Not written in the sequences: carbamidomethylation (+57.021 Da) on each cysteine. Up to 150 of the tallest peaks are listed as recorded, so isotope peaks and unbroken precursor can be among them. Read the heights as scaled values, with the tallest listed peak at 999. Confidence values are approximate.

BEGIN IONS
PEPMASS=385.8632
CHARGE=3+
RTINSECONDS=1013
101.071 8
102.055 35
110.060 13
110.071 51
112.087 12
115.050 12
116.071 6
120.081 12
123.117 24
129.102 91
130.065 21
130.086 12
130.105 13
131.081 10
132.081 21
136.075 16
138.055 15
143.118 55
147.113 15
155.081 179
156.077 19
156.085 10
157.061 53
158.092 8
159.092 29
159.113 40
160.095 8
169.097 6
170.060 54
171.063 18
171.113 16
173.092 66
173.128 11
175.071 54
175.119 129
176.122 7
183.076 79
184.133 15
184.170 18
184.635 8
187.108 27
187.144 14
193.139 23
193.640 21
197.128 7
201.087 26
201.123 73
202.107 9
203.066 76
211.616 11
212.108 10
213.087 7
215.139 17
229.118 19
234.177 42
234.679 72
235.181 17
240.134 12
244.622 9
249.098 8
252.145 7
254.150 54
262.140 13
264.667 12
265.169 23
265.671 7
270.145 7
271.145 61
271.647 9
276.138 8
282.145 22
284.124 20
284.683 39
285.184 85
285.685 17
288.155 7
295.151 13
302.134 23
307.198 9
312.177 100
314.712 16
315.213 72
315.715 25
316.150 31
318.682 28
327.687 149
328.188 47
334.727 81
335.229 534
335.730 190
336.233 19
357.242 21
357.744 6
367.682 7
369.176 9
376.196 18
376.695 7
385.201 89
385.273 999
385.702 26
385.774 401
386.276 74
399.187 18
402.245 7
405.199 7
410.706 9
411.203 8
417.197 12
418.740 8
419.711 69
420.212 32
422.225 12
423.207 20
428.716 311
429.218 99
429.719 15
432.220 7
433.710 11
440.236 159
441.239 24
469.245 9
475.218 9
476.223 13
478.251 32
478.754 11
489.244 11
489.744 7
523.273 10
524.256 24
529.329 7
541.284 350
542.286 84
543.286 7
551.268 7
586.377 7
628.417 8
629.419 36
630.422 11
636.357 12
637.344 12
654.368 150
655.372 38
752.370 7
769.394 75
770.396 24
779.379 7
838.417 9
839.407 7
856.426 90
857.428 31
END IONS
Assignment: EAVSDLTQHR 99%
Modified residues: none
Chemical formula: C47H78N16O18
Calculated mass: 1154.5680 Da
Matched intensity: 44%
Bond coverage: 8 of 9
Neutral mass: 1154.568 Da
Peak labels: y1 175.119; y2 312.177; y3 440.236; y4 541.284; y4++ 271.145; y5 654.368; y5++ 327.687; y6 769.394; y7 856.426; y7++ 428.716; y8++ 478.251; b2 201.087; y1-NH3 158.092; y2-NH3 295.151; y3-H2O 422.225; y3-NH3 423.207; y3-NH3++ 212.108; y4-H2O 523.273; y4-NH3 524.256; y4-H2O++ 262.140; y5-H2O 636.357; y5-NH3 637.344; y5-H2O++ 318.682; y6-NH3 752.370; y6-H2O++ 376.196; y7-H2O 838.417; y7-NH3 839.407; y7-H2O++ 419.711; y8-H2O++ 469.245; b2-H2O 183.076; b3-H2O 282.145; b4-H2O 369.176; a1 102.055; a2 173.092; internal AV-CO 143.118; internal VS-CO 159.113; internal VS-H2O 169.097; internal AV 171.113; internal SD-CO 175.071; internal VS 187.108; internal LT-CO 187.144; internal LT-H2O 197.128; internal DL-CO 201.123; internal SD 203.066; internal LT 215.139; internal DL 229.118; internal VSD-H2O 284.124; internal VSD 302.134; internal SDL 316.150; internal SDLT 417.197; immonium Q 101.071; immonium H 110.071; immonium R-NH3 112.087; y1 isotope 176.122; y4++ isotope 271.647; y5++ isotope 328.188; y6-H2O++ isotope 376.695; y7-H2O++ isotope 420.212; y7++ isotope 429.218; y7++ 2nd isotope 429.719; y3 isotope 441.239; y8++ isotope 478.754; y4 isotope 542.286; y4 2nd isotope 543.286; y5 isotope 655.372; y6 isotope 770.396; y7 isotope 857.428

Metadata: enzyme=trypsin. The instrument was Q Exactive HF-X.